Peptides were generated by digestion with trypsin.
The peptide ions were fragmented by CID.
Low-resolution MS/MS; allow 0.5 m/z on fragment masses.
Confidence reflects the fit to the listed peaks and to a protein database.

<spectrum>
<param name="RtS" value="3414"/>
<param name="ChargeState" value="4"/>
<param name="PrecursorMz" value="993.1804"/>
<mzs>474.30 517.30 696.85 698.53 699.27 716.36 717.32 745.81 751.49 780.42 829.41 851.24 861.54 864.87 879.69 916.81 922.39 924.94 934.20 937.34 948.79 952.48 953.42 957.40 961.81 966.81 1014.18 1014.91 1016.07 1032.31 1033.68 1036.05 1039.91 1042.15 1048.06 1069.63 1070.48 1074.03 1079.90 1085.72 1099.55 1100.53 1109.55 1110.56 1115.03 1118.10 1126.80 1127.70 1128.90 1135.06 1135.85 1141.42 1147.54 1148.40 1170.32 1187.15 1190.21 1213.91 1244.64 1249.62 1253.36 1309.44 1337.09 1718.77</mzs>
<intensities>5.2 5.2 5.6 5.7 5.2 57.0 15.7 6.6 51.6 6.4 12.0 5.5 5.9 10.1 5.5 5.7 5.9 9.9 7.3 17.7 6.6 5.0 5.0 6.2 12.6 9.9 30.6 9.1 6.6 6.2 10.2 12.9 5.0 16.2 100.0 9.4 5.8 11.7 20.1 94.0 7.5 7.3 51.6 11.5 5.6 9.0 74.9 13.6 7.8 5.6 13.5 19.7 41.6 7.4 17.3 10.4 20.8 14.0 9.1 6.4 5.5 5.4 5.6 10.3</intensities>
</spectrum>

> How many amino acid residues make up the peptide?
Residue count: 36.

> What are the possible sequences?
(pyro)-QQYQNALTAC(cam)HMDSSPQSPDMEAFTDGDSTKAPTTR - firm, 99%

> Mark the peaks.
y4 = 474.30; y10^2+ = 517.30; b6 = 716.36; b6 13C = 717.32; y21^3+ = 751.49; b7 = 829.41; y8 = 861.54; y16^2+ = 864.87; y26^3+ = 937.34; y19^2+ = 1014.18; y10 = 1033.68; y29-H2O^3+ or y29-NH3^3+ = 1042.15; y29^3+ = 1048.06; y30^3+ = 1085.72; y31^3+ = 1109.55; y21^2+ = 1126.80; y32-H2O^3+ = 1141.42; y32^3+ = 1147.54; y22^2+ = 1170.32; y33^3+ = 1190.21; y23^2+ = 1213.91; y34^3+ = 1244.64; y12 = 1249.62; b15 = 1718.77

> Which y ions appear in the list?
y4, y8, y10, y12, y16, y19, y21, y22, y23, y26, y29, y30, y31, y32, y33 and y34.